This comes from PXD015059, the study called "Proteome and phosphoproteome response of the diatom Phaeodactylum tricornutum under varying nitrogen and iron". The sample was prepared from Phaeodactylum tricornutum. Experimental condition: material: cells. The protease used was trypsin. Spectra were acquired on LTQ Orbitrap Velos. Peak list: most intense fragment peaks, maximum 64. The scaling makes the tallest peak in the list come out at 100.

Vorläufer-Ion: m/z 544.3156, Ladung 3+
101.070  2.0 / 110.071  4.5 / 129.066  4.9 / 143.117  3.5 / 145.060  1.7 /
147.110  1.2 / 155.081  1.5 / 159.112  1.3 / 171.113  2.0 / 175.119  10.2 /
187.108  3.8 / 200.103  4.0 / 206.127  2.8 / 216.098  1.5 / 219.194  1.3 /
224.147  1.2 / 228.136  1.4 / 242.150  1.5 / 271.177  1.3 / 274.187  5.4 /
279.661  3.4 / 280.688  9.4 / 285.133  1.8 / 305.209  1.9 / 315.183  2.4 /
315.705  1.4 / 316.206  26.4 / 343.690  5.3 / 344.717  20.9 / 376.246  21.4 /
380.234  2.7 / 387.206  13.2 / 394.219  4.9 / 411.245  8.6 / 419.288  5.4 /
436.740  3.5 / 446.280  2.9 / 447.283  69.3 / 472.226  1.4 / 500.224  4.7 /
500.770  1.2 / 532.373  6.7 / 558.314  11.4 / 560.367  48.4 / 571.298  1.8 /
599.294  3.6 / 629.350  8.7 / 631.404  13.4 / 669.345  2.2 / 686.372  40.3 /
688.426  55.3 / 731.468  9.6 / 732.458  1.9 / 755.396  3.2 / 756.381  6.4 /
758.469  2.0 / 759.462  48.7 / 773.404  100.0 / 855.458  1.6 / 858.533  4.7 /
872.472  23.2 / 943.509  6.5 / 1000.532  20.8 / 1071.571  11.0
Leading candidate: [+304.2054]-AAIAGAVSGAFHVR
Match confidence: 0.99
Modified residues: an iTRAQ 8-plex tag on the N-terminus; Formula: C66[13C]7H119N22[15N]O19; Calculated monoisotopic mass: 1629.9258 Da; Error: -0.5 ppm; Matched intensity: 87%; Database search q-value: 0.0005; From protein: fructose-bisphosphate aldolase (FbaC2, Q84X64); Position in protein: 137-150; Organism: Phaeodactylum tricornutum; Neutral mass: 1629.925 Da; Order taken from the database: none
Peak annotations:
internal AG-CO: 101.070
immonium H: 110.071
internal AG: 129.066
internal AV-CO: 143.117
internal SG: 145.060
internal VS-CO: 159.112
internal AV: 171.113
y1: 175.119
internal VS: 187.108
internal AGA: 200.103
y3^2: 206.127
internal SGA: 216.098
internal GAV: 228.136
internal IAG: 242.150
y2: 274.187
y4^2: 279.661
internal FH: 285.133
y5^2: 315.183
y6^2: 343.690
b1: 376.246
y7^2: 387.206
y3-NH3: 394.219
y3: 411.245
a2: 419.288
y8^2: 436.740
b2: 447.283
y10^2: 500.770
a3: 532.373
y4: 558.314
b3: 560.367
y5: 629.350
b4: 631.404
y6-NH3: 669.345
y6: 686.372
b5: 688.426
a6: 731.468
y7-H2O: 755.396
y7-NH3: 756.381
b6: 759.462
y7: 773.404
b7: 858.533
y8: 872.472
y9: 943.509
y10: 1000.532
y11: 1071.571